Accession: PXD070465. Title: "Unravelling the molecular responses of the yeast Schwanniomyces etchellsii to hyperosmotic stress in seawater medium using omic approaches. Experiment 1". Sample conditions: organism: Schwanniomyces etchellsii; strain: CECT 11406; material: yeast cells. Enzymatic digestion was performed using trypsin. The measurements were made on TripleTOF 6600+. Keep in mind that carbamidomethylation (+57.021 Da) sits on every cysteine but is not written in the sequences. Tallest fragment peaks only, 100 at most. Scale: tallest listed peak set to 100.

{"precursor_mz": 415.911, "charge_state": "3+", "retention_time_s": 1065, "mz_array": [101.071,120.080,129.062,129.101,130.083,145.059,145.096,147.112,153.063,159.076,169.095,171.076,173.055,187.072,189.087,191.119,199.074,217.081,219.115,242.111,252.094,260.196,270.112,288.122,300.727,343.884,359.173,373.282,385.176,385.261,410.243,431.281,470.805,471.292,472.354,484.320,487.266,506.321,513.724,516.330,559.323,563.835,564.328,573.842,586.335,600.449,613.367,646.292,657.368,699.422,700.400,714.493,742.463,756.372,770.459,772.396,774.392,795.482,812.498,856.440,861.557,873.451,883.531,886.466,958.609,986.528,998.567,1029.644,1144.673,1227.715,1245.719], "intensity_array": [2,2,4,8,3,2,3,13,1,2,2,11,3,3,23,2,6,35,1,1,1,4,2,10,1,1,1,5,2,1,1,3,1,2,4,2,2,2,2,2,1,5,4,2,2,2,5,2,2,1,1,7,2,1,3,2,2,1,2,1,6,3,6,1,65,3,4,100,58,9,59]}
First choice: TDAPFNKVILK (confidence 0.99)
Explained intensity: 83%
Measured neutral mass: 1244.711 Da
What each peak is:
- 147.112: y1
- 260.196: y2
- 373.282: y3
- 472.354: y4
- 600.449: y5
- 300.727: y5^2+
- 714.493: y6
- 861.557: y7
- 431.281: y7^2+
- 958.609: y8
- 1029.644: y9
- 1144.673: y10
- 217.081: b2
- 288.122: b3
- 385.176: b4
- 646.292: b6
- 774.392: b7
- 873.451: b8
- 986.528: b9
- 129.101: y1-18
- 471.292: y8-17^2+
- 563.835: y10-18^2+
- 564.328: y10-17^2+
- 199.074: b2-18
- 270.112: b3-18
- 756.372: b7-18
- 189.087: a2
- 410.243: precursor-17^3+
- 1245.719: precursor
- 159.076: internal DA-28
- 187.072: internal DA
- 359.173: internal PFN
- 487.266: internal PFNK
- 586.335: internal PFNKV
- 699.422: internal PFNKVI
- 120.080: imm F